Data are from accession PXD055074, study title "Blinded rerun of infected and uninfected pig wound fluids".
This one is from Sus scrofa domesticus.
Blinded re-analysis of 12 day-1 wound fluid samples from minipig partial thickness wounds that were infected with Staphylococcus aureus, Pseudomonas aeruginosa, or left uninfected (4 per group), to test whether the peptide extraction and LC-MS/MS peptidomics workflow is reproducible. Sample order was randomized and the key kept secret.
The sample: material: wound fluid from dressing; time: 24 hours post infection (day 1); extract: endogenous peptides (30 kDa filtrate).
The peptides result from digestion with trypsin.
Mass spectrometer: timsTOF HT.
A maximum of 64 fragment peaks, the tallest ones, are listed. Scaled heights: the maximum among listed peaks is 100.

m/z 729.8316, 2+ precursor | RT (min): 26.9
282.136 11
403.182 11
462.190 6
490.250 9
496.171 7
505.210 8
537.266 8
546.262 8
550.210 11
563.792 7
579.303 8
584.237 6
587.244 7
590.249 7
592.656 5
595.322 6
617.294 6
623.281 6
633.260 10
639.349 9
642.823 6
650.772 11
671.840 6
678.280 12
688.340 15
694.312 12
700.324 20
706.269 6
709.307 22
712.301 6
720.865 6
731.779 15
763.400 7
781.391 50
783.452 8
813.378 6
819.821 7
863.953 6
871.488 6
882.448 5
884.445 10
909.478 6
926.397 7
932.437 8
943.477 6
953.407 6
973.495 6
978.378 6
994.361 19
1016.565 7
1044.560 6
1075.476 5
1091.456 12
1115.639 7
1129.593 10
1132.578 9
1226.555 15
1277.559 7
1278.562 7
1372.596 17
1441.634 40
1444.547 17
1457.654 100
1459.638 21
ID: TADDFQPFFNEK - 55%
Neutral mass: 1457.649 Da
Marked peaks:
m/z 537.27: y4
m/z 550.21: b5
m/z 678.28: b6
m/z 781.39: y6